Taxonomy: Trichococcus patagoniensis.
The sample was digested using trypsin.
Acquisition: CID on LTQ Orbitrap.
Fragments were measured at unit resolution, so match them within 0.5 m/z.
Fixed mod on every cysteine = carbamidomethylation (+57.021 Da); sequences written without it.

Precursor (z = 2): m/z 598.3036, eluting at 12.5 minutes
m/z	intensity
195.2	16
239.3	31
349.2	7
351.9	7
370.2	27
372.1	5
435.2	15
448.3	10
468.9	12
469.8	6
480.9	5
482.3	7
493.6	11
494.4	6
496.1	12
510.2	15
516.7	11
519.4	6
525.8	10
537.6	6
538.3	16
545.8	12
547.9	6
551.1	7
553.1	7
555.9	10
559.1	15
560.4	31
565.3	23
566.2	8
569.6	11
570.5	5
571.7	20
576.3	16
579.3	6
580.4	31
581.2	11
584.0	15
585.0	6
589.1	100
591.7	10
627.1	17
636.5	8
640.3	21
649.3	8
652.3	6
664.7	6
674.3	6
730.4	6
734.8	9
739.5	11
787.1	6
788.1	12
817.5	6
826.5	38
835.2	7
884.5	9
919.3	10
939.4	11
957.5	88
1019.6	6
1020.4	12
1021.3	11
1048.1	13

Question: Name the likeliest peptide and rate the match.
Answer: THMSVASVAHR
Estimated confidence: almost certain
Alternatives: nothing close

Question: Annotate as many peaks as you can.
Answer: 589.1 [precursor-H2O++] | 957.5 [y9] | 826.5 [y8] | 239.3 [b2] | 370.2 [b3] | 640.3 [y6] | 627.1 [b6] | 538.3 [b5-H2O] | 939.4 [y9-H2O] | 739.5 [y7] | 884.5 [b9] | 482.3 [y4] | 547.9 [y10++]